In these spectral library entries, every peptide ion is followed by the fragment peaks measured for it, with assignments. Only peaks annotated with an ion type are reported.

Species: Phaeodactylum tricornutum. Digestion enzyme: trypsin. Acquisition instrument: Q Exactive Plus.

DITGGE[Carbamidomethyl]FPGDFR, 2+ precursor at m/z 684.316
120.081 34 F immonium
131.081 4 int(TG-CO)
141.066 4 int(TG-H2O)
158.092 4 y(1)-NH3
159.076 28 int(TG)
175.119 27 y(1)
197.128 5 int(IT-H2O)
201.123 100 a(2)
215.138 4 int(IT)
216.097 9 int(TGG)
229.118 29 b(2)
244.093 9 int(GE[Carbamidomethyl])
270.108 3 int(PGD)
301.113 9 int(GGE[Carbamidomethyl])
322.187 81 y(2)
330.167 5 b(3)
402.163 10 int(TGGE[Carbamidomethyl])
417.177 4 int(FPGD)
494.236 3 y(4)
574.259 9 y(5)-NH3
591.287 54 y(5)
721.330 3 y(6)-NH3
738.355 33 y(6)
924.412 6 y(7)
981.438 12 y(8)
1038.460 30 y(9)
1139.507 24 y(10)
Estimated probability: 90%

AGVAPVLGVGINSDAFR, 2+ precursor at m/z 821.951
120.080 37 F immonium
129.065 6 b(2)
129.102 35 int(GV-CO)
141.102 7 int(AP-CO)
143.117 7 int(VA-CO)
157.096 5 int(GV)
158.092 5 y(1)-NH3
169.096 13 int(AP)
169.133 48 int(PV-CO)
171.111 9 int(VA)
175.118 28 y(1)
197.128 47 int(PV)
200.139 9 a(3)
228.133 72 b(3)
268.164 19 int(VAP)
271.175 13 a(4)
299.171 19 b(4)
310.212 17 int(PVL)
325.186 8 int(GVAP)
367.233 15 int(VAPV)
393.221 26 y(3)
396.222 7 b(5)
466.300 9 int(PVLGV)
495.290 7 b(6)
595.284 6 y(5)
672.863 8 y(13) 2+
692.301 5 y(6)-NH3
709.322 18 y(6)
879.427 60 y(8)
978.495 20 y(9)
1035.517 100 y(10)
1148.601 62 y(11)
1247.676 12 y(12)
1344.723 94 y(13)
Estimated probability: 99%

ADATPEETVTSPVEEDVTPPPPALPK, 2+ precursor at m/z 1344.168
199.107 3 int(TP)
227.102 13 int(PE)
244.166 11 y(2)
258.107 6 b(3)
328.148 2 int(TPE)
341.145 3 b(4)-H2O
356.144 32 int(PEE)
357.248 2 y(3)
359.154 3 b(4)
379.232 7 int(PPAL)
457.190 12 int(TPEE)
460.255 6 int(PPPPA)
476.284 7 int(PPPAL)
525.339 2 y(5)
556.259 5 int(PEETV)
573.338 19 int(PPPPAL)
622.388 18 y(6)
657.307 6 int(PEETVT)
696.277 2 b(7)-H2O
714.290 3 b(7)
719.445 17 y(7)
797.331 7 b(8)-H2O
816.494 100 y(8)
896.397 7 b(9)-H2O
914.403 3 b(9)
917.542 11 y(9)
997.444 3 b(10)-H2O
1131.626 2 y(11)
1260.678 2 y(12)
1389.712 2 y(13)
1585.843 23 y(15)
1672.868 9 y(16)
1773.937 12 y(17)
Estimated probability: 99%